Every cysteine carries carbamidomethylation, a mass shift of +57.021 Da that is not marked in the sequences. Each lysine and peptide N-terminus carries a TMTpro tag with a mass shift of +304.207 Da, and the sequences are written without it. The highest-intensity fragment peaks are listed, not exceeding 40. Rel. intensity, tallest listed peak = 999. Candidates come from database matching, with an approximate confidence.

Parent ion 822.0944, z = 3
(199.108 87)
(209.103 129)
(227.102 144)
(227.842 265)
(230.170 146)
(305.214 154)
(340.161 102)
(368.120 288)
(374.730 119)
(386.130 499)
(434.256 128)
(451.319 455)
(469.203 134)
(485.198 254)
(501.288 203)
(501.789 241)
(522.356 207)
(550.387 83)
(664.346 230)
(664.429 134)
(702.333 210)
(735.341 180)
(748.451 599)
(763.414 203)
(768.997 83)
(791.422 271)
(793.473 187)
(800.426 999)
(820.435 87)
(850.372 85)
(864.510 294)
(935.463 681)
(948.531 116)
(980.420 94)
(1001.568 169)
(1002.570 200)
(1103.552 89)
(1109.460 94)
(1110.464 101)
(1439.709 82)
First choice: ETEVGDPAGNELAEPEAK, 99%
Elemental formula: C93[13C]14H172N22[15N]4O39
Monoisotopic mass: 2463.2626 Da
Error: -0.5 ppm
Share of listed intensity explained: 37%
Cleavages seen: 10 of 17
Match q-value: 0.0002
Taxon: Homo sapiens
Observed mass: 2463.261 Da
Fragment matches: {"whole tag": 305.214, "int PAGN": 340.161, "y4^2": 374.730, "b1": 434.256, "y1": 451.319, "int PAGNE": 469.203, "y2": 522.356, "b3": 664.346, "y4": 748.451, "b4": 763.414, "b5": 820.435, "b6": 935.463, "y6": 948.531, "b8": 1103.552}

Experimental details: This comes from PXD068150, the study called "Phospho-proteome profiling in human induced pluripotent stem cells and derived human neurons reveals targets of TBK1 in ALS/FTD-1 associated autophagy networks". Source species: Homo sapiens. Sample conditions: method: TMTpro 18-plex, Orbitrap HCD MS2. The protease used was trypsin. The spectra were recorded with HCD fragmentation.